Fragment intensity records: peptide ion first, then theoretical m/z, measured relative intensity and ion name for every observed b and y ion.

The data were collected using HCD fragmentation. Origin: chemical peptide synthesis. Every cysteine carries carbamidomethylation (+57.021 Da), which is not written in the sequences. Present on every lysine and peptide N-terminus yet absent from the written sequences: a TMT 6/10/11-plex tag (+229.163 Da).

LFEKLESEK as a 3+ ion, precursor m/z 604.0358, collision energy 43
1218.7499 10 (b6)
1089.7073 10 (b5)
976.6232 20 (b4)
834.4770 280 (y5)
734.4266 360 (y8++)
721.3929 310 (y4)
717.9159 100 (b8++)
660.8924 130 (y7++)
653.3946 70 (b7++)
619.3653 330 (b3)
609.8785 230 (b6++)
596.3711 280 (y6++)
592.3503 549 (y3)
545.3572 130 (b5++)
505.3183 180 (y2)
490.3227 280 (b2)
488.8152 280 (b4++)
376.2757 749 (y1)
343.2543 999 (b1)

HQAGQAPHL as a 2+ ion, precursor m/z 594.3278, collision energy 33
822.4420 999 (b6)
751.4048 390 (b5)
623.3463 100 (b4)
566.3248 70 (b3)
528.7805 589 (b8++)
495.2877 90 (b2)
460.2510 80 (b7++)
437.2507 100 (y4)
411.7246 519 (b6++)
376.2061 250 (b5++)
367.2291 200 (b1)
366.2136 709 (y3)
269.1608 300 (y2)

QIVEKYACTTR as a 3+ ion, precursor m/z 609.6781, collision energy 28
826.9578 999 (b10++)
776.4339 370 (b9++)
771.3454 120 (y6)
735.4028 799 (y10++)
725.9100 589 (b8++)
699.4238 330 (b4)
678.8608 480 (y9++)
645.8947 969 (b7++)
629.3266 220 (y8++)
608.2820 270 (y5)
570.3813 160 (b3)
564.8053 889 (y7++)
537.2449 110 (y4)
528.8445 689 (b5++)
471.3128 350 (b2)
377.2143 120 (y3)
358.2288 739 (b1)
276.1666 90 (y2)
175.1190 869 (y1)

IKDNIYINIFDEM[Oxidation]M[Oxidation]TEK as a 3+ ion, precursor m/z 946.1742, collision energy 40
1432.8564 80 (b8)
1318.8135 50 (b7)
1205.7294 160 (b6)
1042.6661 150 (b5)
929.5820 220 (b4)
904.5215 50 (b11++)
900.4368 10 (y5)
815.5391 140 (b3)
773.4739 100 (b9++)
753.4014 40 (y4)
716.9318 679 (b8++)
659.9104 360 (b7++)
606.3660 260 (y3)
603.3683 999 (b6++)
521.8367 699 (b5++)
505.3183 270 (y2)
465.2946 719 (b4++)
408.2732 679 (b3++)
376.2757 350 (y1)
350.7597 30 (b2++)
343.2543 60 (b1)

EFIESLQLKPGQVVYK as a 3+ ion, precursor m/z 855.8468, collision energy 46
1189.6666 80 (b8)
1076.5825 270 (b7)
1019.6087 220 (y7)
948.5240 190 (b6)
922.5559 70 (y6)
835.4399 529 (b5)
773.9659 60 (b9++)
748.4079 539 (b4)
737.4759 90 (y4)
638.4075 240 (y3)
619.3653 400 (b3)
539.3391 470 (y2)
506.2812 829 (b2)
376.2757 699 (y1)
359.2128 999 (b1)

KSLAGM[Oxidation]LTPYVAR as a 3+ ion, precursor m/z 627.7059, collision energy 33
1294.6824 20 (y12)
1094.5663 40 (y10)
1023.5292 60 (y9)
915.6028 30 (b5)
858.5813 40 (b4)
853.9994 40 (b12++)
819.4723 220 (y7)
818.4808 40 (b11++)
768.9467 100 (b10++)
706.3882 230 (y6)
674.4601 20 (b2)
638.8886 599 (b8++)
605.3406 999 (y5)
604.3288 40 (y11++)
588.3647 270 (b7++)
587.4281 40 (b1)
531.8228 340 (b6++)
458.3050 390 (b5++)
429.7943 569 (b4++)
394.2757 749 (b3++)
353.6978 30 (y6++)
345.2245 50 (y3)
337.7337 320 (b2++)
303.1739 130 (y5++)
294.2177 180 (b1++)
246.1561 60 (y2)
175.1190 689 (y1)

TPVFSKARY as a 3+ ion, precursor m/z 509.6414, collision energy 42
1196.6989 190 (y8)
1099.6461 100 (y7)
1000.5778 210 (y6)
853.5093 110 (y5)
766.4773 30 (y4)
674.4075 130 (b4)
673.4214 80 (b8++)
598.8531 809 (y8++)
595.3709 150 (b7++)
559.8524 240 (b6++)
550.3267 50 (y7++)
527.3391 480 (b3)
500.7925 60 (y6++)
428.2707 20 (b2)
409.2194 60 (y3)
338.1823 40 (y2)
331.2179 999 (b1)
182.0812 70 (y1)

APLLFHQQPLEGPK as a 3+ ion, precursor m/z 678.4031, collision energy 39
1262.7054 10 (y9)
1164.6727 20 (b8)
1125.6465 10 (y8)
1036.6141 40 (b7)
997.5880 50 (y7)
908.5555 160 (b6)
869.5294 859 (y6)
867.0010 20 (y13++)
771.4966 999 (b5)
752.4297 20 (b11++)
687.9084 20 (b10++)
659.3926 360 (y4)
631.8564 30 (y9++)
631.3664 20 (b9++)
624.4282 749 (b4)
582.8400 310 (b8++)
530.3500 749 (y3)
518.8107 589 (b7++)
511.3441 280 (b3)
473.3285 380 (y2)
454.7814 360 (b6++)
435.2683 70 (y6++)
398.2601 30 (b2)
376.2757 170 (y1)
301.2073 310 (b1)
237.1679 30 (y2++)

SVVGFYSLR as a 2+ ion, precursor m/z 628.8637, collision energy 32
1082.6084 190 (b8)
969.5243 450 (b7)
940.5251 250 (y8)
882.4922 330 (b6)
841.4567 340 (y7)
742.3882 330 (y6)
719.4290 679 (b5)
685.3668 50 (y5)
572.3605 420 (b4)
538.2984 70 (y4)
515.3391 430 (b3)
416.2707 480 (b2)
375.2350 70 (y3)
317.2022 470 (b1)
288.2030 90 (y2)
175.1190 999 (y1)